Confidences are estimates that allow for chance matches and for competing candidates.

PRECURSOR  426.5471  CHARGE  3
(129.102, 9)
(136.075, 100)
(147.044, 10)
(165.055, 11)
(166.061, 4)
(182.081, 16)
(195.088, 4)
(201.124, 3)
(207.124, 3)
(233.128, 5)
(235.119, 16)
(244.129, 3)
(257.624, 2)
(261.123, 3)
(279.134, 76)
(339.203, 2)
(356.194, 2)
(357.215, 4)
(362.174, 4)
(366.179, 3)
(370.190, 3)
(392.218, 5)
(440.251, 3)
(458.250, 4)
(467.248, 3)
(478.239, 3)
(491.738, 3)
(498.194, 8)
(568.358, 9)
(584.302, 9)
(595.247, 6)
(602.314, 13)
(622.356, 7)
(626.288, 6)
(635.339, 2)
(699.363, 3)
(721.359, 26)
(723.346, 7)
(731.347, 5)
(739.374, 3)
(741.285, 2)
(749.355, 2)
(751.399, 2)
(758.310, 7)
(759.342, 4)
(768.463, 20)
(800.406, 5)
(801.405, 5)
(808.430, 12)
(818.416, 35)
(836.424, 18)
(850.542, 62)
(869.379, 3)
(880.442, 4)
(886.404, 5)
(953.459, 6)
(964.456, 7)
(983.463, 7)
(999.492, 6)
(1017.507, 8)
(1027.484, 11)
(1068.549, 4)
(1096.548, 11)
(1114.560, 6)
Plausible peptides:
#1 YPHGSTDKLPY [0.99]
Mass error: +8.3 ppm | Share of listed intensity explained: 42% | Bond coverage: 8 of 10 | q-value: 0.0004 | Residues the ladder does not order: G4-T6
Ion assignments:
(129.102, 9) <unassigned>
(136.075, 100) <immonium Y>
(147.044, 10) <unassigned>
(165.055, 11) <unassigned>
(166.061, 4) <unassigned>
(182.081, 16) <y1>
(195.088, 4) <unassigned>
(201.124, 3) <unassigned>
(207.124, 3) <unassigned>
(233.128, 5) <a2>
(235.119, 16) <unassigned>
(244.129, 3) <unassigned>
(257.624, 2) <unassigned>
(261.123, 3) <b2>
(279.134, 76) <y2>
(339.203, 2) <unassigned>
(356.194, 2) <unassigned>
(357.215, 4) <DKL internal>
(362.174, 4) <unassigned>
(366.179, 3) <unassigned>
(370.190, 3) <a3>
(392.218, 5) <y3>
(440.251, 3) <unassigned>
(458.250, 4) <unassigned>
(467.248, 3) <unassigned>
(478.239, 3) <unassigned>
(491.738, 3) <b9-NH3++>
(498.194, 8) <unassigned>
(568.358, 9) <unassigned>
(584.302, 9) <unassigned>
(595.247, 6) <PHGSTD internal>
(602.314, 13) <unassigned>
(622.356, 7) <unassigned>
(626.288, 6) <unassigned>
(635.339, 2) <y5>
(699.363, 3) <unassigned>
(721.359, 26) <unassigned>
(723.346, 7) <unassigned>
(731.347, 5) <unassigned>
(739.374, 3) <unassigned>
(741.285, 2) <unassigned>
(749.355, 2) <unassigned>
(751.399, 2) <unassigned>
(758.310, 7) <b7>
(759.342, 4) <unassigned>
(768.463, 20) <unassigned>
(800.406, 5) <unassigned>
(801.405, 5) <unassigned>
(808.430, 12) <unassigned>
(818.416, 35) <unassigned>
(836.424, 18) <unassigned>
(850.542, 62) <unassigned>
(869.379, 3) <b8-NH3>
(880.442, 4) <y8>
(886.404, 5) <b8>
(953.459, 6) <unassigned>
(964.456, 7) <unassigned>
(983.463, 7) <unassigned>
(999.492, 6) <b9>
(1017.507, 8) <y9>
(1027.484, 11) <unassigned>
(1068.549, 4) <a10>
(1096.548, 11) <b10>
(1114.560, 6) <y10>

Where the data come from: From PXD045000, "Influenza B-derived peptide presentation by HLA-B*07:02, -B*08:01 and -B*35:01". Taxonomy: Homo sapiens. Experimental condition: strain: C1R.B*35:01; material: B-lymphoblastoid cells; genotype: transfected with HLA-B*35:01; treatment: uninfected; extract: HLA class I peptides immunopurified with W6/32 antibody; fraction: pool 4. The workflow contained no protease digestion step. Mass spectrometer used: Q Exactive.